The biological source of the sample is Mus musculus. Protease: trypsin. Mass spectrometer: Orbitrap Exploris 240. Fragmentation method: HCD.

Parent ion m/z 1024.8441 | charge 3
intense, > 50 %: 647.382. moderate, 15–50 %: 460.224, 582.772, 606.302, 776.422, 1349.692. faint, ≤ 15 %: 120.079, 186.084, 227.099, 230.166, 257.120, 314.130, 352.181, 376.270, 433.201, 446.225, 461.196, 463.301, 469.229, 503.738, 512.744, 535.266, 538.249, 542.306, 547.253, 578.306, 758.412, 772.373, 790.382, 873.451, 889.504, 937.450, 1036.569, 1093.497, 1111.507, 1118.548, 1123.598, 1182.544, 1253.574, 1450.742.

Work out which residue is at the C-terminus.
K (lysine).

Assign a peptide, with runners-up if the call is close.
[TMT6plex]-GTM[Oxidation]APSFSSAAGQLATPESFIEPSSK[TMT6plex]
Confidence: 0.99
Competing matches: none found

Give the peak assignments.
120.079 imm F | 186.084 GQ internal | 227.099 PE internal | 230.166 intact tag | 257.120 AGQ internal | 314.130 PES internal | 376.270 y1 | 461.196 PESF internal | 463.301 y2 | 535.266 b3 | 542.306 b4-64 | 578.306 a4 | 606.302 b4 | 647.382 y4 | 758.412 y5-18 | 772.373 b6-18 | 776.422 y5 | 790.382 b6 | 873.451 y14-17^2 | 889.504 y6 | 937.450 b7 | 1036.569 y7 | 1093.497 b9-18 | 1111.507 b9 | 1118.548 b10-64 | 1123.598 y8 | 1182.544 b10 | 1253.574 b11 | 1349.692 y10 | 1450.742 y11

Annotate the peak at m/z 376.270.
The ion y1 accounts for m/z 376.270: the last residue (K), charge 1+.

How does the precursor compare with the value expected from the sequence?
-13.7 ppm, based on a calculated m/z of 1024.8582.